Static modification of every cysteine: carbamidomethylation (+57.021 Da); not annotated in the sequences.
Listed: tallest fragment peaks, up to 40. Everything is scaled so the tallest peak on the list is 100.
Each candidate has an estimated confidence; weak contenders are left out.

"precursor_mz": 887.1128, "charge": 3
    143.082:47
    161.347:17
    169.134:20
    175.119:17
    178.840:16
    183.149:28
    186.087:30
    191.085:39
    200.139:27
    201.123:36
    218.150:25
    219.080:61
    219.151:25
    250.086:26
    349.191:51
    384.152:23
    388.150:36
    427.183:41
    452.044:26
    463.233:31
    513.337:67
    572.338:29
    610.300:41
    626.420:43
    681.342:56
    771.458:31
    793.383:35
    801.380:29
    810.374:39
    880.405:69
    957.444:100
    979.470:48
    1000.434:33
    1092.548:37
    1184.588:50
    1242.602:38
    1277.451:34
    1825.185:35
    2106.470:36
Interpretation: KATVILYGDGASNQGQVFEAFNMAK
Chance of being right: 90%
Mods: none; Formula: C118H183N31O37S; Theoretical neutral mass: 2658.3112 Da; Precursor mass error: +2.0 ppm; Share of listed intensity explained: 39%; Bond coverage: 11 of 24; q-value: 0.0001; Precursor neutral mass: 2658.317 Da; Residues whose order the peaks leave open: K1-A2, T3-I5, Y7-G15, Q16-V17, A24-K25
Peak identities:
    143.082:47 [n/a]
    161.347:17 [n/a]
    169.134:20 [n/a]
    175.119:17 [n/a]
    178.840:16 [n/a]
    183.149:28 [n/a]
    186.087:30 [n/a]
    191.085:39 [n/a]
    200.139:27 [b2]
    201.123:36 [y2-NH3]
    218.150:25 [y2]
    219.080:61 [n/a]
    219.151:25 [n/a]
    250.086:26 [n/a]
    349.191:51 [y3]
    384.152:23 [n/a]
    388.150:36 [n/a]
    427.183:41 [n/a]
    452.044:26 [n/a]
    463.233:31 [y4]
    513.337:67 [b5]
    572.338:29 [n/a]
    610.300:41 [y5]
    626.420:43 [b6]
    681.342:56 [y6]
    771.458:31 [n/a]
    793.383:35 [n/a]
    801.380:29 [n/a]
    810.374:39 [y7]
    880.405:69 [n/a]
    957.444:100 [y8]
    979.470:48 [n/a]
    1000.434:33 [n/a]
    1092.548:37 [n/a]
    1184.588:50 [y10]
    1242.602:38 [n/a]
    1277.451:34 [n/a]
    1825.185:35 [n/a]
    2106.470:36 [n/a]

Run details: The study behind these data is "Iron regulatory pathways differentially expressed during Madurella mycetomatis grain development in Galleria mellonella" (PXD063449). Species: Madurella mycetomatis. Sample details: strain: MM55; material: mycelia; treatment: iron limitation; time: 7 days; medium: iron-deplete yeast nitrogen base with glucose and glutamine, pH 6.5; extract: SDS lysate, FASP tryptic digest. The protease here was trypsin. For these measurements the instrument was Q Exactive and fragmentation was done by HCD.